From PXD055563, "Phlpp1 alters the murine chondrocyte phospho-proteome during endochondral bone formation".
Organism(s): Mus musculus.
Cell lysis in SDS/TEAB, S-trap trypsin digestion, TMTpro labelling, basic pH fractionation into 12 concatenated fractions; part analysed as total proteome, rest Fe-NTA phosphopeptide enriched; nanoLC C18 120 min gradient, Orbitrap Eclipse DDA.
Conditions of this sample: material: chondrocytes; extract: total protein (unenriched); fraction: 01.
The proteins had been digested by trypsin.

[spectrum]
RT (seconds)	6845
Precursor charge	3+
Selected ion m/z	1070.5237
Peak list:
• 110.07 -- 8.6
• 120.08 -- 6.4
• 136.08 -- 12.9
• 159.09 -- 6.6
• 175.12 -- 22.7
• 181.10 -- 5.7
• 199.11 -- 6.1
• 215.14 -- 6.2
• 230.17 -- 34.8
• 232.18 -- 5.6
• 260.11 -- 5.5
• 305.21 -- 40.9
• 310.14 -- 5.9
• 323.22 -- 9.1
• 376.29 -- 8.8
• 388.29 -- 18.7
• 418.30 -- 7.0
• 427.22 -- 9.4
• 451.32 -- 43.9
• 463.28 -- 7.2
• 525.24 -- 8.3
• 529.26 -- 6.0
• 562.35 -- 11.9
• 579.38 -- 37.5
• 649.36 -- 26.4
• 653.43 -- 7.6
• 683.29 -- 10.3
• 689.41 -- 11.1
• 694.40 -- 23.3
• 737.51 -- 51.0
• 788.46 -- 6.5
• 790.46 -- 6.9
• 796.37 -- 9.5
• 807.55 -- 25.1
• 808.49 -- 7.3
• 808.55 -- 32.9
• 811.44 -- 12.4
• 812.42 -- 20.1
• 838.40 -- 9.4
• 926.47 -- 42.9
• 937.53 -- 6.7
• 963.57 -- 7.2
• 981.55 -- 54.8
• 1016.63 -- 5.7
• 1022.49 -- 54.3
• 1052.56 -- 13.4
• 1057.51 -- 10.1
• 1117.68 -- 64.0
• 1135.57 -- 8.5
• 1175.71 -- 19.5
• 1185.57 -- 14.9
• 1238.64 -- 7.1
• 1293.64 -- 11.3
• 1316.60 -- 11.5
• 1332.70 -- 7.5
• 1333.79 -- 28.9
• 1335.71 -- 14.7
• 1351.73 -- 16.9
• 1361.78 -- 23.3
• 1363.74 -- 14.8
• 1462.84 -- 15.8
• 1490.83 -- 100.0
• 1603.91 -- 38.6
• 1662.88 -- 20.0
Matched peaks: 175.12: y1 +R, 838.40: y8, 1022.49: y10 +PS, 1135.57: y11 +L, 1293.64: y13 +GT, 463.28: b2 +(+304.21)-GT, 649.36: b3 +W, 812.42: b4 +Y, 926.47: b5 +N, 1057.51: b6 +M, 1185.57: b7 +Q, 1316.60: b8 +M, 120.08: Imm-F, 136.08: Imm-Y, 159.09: Imm-W, 305.21: whole tag
Assignment: (+304.21)-GTWYNMQMVSVDSLGTLPSPSSASSFR (0.90)
Modifications: a TMTpro tag on the N-terminus
Monoisotopic mass: 3208.5494 Da
Precursor mass error: -0.0 ppm
Intensity explained: 25%
Cleavages seen: 12 of 26
Protein match: Lysosomal alpha-glucosidase (Gaa, P70699)